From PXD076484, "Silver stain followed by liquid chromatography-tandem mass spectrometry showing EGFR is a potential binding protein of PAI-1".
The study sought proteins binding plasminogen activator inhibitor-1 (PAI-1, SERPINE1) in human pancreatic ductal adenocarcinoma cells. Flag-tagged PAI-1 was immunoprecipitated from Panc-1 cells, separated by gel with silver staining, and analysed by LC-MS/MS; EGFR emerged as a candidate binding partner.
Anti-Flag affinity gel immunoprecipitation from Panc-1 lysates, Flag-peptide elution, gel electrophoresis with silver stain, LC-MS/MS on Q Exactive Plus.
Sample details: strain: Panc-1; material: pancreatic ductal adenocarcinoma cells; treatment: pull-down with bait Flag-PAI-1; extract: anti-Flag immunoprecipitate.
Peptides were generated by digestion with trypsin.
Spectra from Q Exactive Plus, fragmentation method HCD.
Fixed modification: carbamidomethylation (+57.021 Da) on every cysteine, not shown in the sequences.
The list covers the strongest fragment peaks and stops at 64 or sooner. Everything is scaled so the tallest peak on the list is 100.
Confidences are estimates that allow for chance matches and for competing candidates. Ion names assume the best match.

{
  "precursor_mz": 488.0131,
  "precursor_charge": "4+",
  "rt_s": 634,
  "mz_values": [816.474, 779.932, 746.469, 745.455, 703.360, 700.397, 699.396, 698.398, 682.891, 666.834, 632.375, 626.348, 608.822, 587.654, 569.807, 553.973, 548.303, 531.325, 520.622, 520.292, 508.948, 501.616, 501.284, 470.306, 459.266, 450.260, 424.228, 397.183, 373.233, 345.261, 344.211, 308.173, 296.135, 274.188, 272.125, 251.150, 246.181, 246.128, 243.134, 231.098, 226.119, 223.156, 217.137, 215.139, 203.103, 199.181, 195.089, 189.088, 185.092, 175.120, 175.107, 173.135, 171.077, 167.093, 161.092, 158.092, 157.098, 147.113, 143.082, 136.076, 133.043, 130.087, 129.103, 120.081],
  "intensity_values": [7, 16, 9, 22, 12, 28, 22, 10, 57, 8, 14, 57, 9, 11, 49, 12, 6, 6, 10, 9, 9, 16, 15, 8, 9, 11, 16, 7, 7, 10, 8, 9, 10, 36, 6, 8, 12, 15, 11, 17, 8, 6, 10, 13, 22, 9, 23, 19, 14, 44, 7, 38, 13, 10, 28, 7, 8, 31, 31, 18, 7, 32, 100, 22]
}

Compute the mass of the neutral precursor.
Using (m/z − 1.00728) × 4, the mass is 1948.023 Da.

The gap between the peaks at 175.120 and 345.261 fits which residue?
Difference 170.141, in line with lysine (K) with trimethylation (residue mass 170.142).

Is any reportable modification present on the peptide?
Yes, the peptide bears trimethylation on K16.

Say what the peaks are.
175.12 y1 +R
345.26 y2 +K(me3)
173.14 y2++
344.21 y6++
424.23 y7++ +C
569.81 y9++ +YK
626.35 y10++ +I
682.89 y11++ +L
501.28 y12+++ +H
779.93 y13++ +G
520.29 y13+++
553.97 y14+++ +T
587.65 y15+++ +T
189.09 b2 +ST
158.09 y1-NH3
171.08 b2-H2O
272.13 b3-H2O
161.09 a2
296.14 int TGH
308.17 int GHL
397.18 int TTGH
133.04 imm C(cam)
136.08 imm Y
501.62 y12+++ iso1
520.62 y13+++ iso1

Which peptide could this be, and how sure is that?
STTTGHLIYKCGGIDK(me3)R (confidence 90%)